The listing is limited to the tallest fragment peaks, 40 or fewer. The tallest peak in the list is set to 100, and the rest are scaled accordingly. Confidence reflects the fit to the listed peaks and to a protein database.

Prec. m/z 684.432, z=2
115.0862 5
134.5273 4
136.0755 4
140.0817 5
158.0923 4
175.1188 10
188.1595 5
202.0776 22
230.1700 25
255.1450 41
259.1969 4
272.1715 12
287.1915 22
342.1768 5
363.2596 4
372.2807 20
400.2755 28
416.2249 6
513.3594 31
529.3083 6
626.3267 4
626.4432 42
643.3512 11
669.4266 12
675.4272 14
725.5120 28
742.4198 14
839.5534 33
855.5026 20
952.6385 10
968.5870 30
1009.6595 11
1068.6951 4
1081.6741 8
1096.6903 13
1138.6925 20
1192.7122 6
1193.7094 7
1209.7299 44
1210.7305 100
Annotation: 175.1188: y1 +R, 272.1715: y2 +P, 416.2249: y4 +GS, 529.3083: y5 +L, 643.3512: y6 +N, 742.4198: y7 +V, 855.5026: y8 +L, 968.5870: y9 +L, 1081.6741: y10 +I, 287.1915: b1 +[+229.1629]-G, 400.2755: b2 +I, 513.3594: b3 +L, 626.4432: b4 +L, 725.5120: b5 +V, 839.5534: b6 +N, 952.6385: b7 +L, 1009.6595: b8 +G, 1096.6903: b9 +S, 158.0923: y1-NH3, 255.1450: y2-NH3, 342.1768: y3-NH3, 626.3267: y6-NH3, 259.1969: a1, 372.2807: a2, 1068.6951: a9, 675.4272: precursor-H2O++, 230.1700: intact tag
Call: [+229.1629]-GILLVNLGSPR (prob. 99%)
PTMs: a TMT 6/10/11-plex tag on the N-terminus
Formula: C59[13C]4H111N16[15N]O16
Calculated mass: 1366.8499 Da
Matched intensity: 66%
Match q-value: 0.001
Measured neutral mass: 1366.849 Da
Order not shown by the fragments: none

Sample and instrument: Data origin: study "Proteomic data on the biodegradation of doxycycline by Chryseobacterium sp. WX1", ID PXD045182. Organism: Chryseobacterium sp. P567. Sample details: strain: WX1; material: cells; time: 24 h; medium: doxycycline degradation medium. The peptides come from proteins digested with trypsin. Tandem mass spectra were obtained on Orbitrap Exploris 480 by means of HCD fragmentation.